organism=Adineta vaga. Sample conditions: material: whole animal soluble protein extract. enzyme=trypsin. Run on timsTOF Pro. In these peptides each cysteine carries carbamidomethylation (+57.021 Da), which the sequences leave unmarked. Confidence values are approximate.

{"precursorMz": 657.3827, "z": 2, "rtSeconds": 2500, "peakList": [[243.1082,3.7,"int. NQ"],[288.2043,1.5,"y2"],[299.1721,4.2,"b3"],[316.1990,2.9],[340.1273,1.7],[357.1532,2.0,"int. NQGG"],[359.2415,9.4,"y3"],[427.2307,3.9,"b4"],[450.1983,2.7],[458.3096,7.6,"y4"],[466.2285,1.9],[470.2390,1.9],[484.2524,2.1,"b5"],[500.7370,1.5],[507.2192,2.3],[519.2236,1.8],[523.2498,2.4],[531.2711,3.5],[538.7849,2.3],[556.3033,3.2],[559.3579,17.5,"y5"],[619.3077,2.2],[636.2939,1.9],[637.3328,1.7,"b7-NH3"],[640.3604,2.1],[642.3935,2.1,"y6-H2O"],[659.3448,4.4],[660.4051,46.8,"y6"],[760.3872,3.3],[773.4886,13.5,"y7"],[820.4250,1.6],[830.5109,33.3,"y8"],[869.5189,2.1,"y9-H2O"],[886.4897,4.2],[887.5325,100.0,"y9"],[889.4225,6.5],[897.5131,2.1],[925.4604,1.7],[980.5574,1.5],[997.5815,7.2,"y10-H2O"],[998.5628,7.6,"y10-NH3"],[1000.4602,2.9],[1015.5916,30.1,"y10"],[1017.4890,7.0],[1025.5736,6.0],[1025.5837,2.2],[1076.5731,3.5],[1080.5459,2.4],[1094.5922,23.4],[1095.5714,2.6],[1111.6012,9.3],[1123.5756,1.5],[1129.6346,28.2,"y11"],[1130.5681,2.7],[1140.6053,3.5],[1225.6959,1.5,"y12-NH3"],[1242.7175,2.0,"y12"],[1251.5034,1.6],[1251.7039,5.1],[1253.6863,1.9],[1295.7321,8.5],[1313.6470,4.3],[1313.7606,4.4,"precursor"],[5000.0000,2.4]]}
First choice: AINQGGLTTVAIR
ID confidence: 0.99
Molecular formula: C56H100N18O18
Mass error: +3.5 ppm
Stretches of unproven order: I12-R13